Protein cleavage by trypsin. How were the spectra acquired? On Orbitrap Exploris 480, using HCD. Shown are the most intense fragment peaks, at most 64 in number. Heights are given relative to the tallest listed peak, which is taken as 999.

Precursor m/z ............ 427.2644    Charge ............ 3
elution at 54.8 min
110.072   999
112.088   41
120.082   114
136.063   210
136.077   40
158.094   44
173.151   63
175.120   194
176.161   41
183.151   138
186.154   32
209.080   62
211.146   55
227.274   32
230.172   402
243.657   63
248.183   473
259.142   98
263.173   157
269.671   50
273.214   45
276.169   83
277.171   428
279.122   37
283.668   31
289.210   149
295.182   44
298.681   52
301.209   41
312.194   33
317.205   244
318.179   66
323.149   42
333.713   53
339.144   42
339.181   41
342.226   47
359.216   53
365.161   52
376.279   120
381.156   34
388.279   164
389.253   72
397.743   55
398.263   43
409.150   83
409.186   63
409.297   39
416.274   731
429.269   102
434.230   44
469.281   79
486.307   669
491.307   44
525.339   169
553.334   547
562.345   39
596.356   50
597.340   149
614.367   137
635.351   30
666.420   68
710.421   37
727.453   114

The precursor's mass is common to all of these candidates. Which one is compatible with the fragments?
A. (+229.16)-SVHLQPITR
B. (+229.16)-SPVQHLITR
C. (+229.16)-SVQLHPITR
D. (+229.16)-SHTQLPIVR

Option A. The b and y ions that match come to 14 for A, 5 for B, 9 for C and 3 for D.

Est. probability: 99%
Assigned peaks:
m/z 110.07: Imm-H
m/z 112.09: Imm-R-NH3
m/z 158.09: y1-NH3
m/z 175.12: y1
m/z 183.15: internal PI-CO
m/z 211.15: internal PI
m/z 230.17: tag ion
m/z 243.66: y4 2+
m/z 259.14: y2-NH3
m/z 276.17: y2
m/z 277.17: b3 2+
m/z 289.21: a1
m/z 298.68: y5-H2O 2+
m/z 312.19: internal PIT
m/z 317.21: b1
m/z 333.71: b4 2+
m/z 388.28: a2
m/z 389.25: y3
m/z 397.74: b5 2+
m/z 398.26: b2-H2O
m/z 416.27: b2
m/z 469.28: y4-NH3
m/z 486.31: y4
m/z 525.34: a3
m/z 553.33: b3
m/z 596.36: y5-H2O
m/z 597.34: y5-NH3
m/z 614.37: y5
m/z 666.42: b4
m/z 710.42: y6-NH3
m/z 727.45: y6